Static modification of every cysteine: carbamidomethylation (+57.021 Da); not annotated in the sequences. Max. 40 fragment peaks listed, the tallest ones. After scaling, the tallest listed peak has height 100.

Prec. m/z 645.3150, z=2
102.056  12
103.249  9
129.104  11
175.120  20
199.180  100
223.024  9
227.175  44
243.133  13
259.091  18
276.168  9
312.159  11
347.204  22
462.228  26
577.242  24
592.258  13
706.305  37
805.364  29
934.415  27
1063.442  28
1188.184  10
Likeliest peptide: LLEEVEDDATR - high
Elemental formula: C53H88N14O23 | Monoisotopic mass: 1288.6147 Da | Intensity explained: 82% | Cleavages seen: 8 of 10 | From protein: Oligoendopeptidase F (pepF, A0A0H2ZL72) | Position in protein: 428-438
Ions assigned: 199.180 = a2 | 227.175 = b2 | 706.305 = y6 | 805.364 = y7 | 1063.442 = y9 | 934.415 = y8 | 462.228 = y4 | 347.204 = y3 | 175.120 = y1 | 259.091 = internal EE | 243.133 = internal LE | 102.056 = imm(E) | 276.168 = y2

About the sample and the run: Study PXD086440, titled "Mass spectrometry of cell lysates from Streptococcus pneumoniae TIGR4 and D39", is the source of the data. Species listed for the study: Streptococcus pneumoniae TIGR4 and Streptococcus pneumoniae D39. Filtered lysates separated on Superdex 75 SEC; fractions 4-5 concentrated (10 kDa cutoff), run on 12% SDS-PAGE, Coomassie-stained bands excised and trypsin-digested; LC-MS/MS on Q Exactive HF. The sample: strain: TIGR4; genotype: wild type; material: cell lysate; extract: size-exclusion fractions 4-5, >10 kDa, SDS-PAGE band. The peptides come from proteins digested with trypsin. Tandem mass spectra were obtained on Q Exactive HF.